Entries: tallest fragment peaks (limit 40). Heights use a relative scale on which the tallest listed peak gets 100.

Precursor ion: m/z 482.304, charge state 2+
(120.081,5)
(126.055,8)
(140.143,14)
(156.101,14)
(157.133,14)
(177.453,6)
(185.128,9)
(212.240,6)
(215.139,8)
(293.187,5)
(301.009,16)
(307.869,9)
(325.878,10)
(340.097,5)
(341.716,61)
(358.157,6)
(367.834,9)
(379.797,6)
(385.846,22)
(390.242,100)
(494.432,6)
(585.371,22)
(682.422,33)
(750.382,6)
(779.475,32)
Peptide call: IAPPPK(+72.02)LR - tentative, 40%
Assigned peaks: y4 585.371 | y4(2+) 293.187 | y5 682.422 | y5(2+) 341.716 | y6 779.475 | y6(2+) 390.242 | b2 185.128 | a2 157.133

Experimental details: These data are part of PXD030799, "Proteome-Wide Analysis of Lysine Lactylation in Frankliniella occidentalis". organism=Frankliniella sp. BIOUG14947-G11. Experimental condition: material: whole insect; extract: anti-lactyllysine immunoaffinity enrichment. Peptides were generated by digestion with trypsin. Note that the data were acquired on Q Exactive HF with HCD fragmentation.